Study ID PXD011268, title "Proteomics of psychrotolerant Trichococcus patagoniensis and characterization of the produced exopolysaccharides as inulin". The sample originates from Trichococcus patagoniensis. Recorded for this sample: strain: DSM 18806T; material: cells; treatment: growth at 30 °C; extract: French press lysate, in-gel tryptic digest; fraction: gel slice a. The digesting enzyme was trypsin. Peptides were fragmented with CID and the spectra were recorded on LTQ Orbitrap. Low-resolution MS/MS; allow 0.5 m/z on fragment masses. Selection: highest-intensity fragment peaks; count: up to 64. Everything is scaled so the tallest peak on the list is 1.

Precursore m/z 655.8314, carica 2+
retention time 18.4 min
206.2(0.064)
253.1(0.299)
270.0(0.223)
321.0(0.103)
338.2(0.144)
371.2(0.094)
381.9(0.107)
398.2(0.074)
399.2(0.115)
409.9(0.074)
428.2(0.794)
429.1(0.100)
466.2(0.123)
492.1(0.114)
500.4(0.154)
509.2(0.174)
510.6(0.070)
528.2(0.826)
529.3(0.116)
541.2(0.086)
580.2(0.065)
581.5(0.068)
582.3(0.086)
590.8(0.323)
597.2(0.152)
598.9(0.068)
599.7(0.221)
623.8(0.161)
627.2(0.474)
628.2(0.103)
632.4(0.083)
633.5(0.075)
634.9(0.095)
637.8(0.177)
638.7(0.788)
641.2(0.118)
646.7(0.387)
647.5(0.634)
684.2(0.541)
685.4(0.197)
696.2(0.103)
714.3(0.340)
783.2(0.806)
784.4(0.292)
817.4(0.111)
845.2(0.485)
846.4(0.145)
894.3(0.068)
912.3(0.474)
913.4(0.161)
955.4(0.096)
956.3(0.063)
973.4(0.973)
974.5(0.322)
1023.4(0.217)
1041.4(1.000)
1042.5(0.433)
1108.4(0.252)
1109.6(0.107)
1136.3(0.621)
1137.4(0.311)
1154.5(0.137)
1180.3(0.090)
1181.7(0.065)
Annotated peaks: y2+ at 338.2; y3+ at 466.2; y4+ at 597.2; y5+ at 684.2; y6+ at 783.2; y7+ at 912.3; y8+ at 1041.4; y9++ at 599.7; b2+ at 270.0; b3+ at 399.2; b4+ at 528.2; b5+ at 627.2; b6+ at 714.3; b7+ at 845.2; b8+ at 973.4; b9+ at 1136.3; y2-NH3+ at 321.0; y4-NH3+ at 580.2; y7-H2O+ at 894.3; b2-NH3+ at 253.1; b6-H2O+ at 696.2; b8-H2O+ at 955.4; a3+ at 371.2; a9+ at 1108.4; prec-H2O++ at 646.7; prec-NH3++ at 647.5; b4+ M+1 at 529.3; b5+ M+1 at 628.2; y5+ M+1 at 685.4; y6+ M+1 at 784.4; b7+ M+1 at 846.4; y7+ M+1 at 913.4; b8+ M+1 at 974.5; y8+ M+1 at 1042.5; b9+ M+1 at 1137.4
Peptide: LREEVSMQYR
Match probability: 0.99
Not ruled out: nothing close
Mods: none
Share of listed intensity explained: 72%
Bond coverage: 9 of 9
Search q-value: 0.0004
From protein: Formate acetyltransferase (C8U37_10680, A0A2T5IM95)
Position in protein: 209-218
Taxon: Trichococcus patagoniensis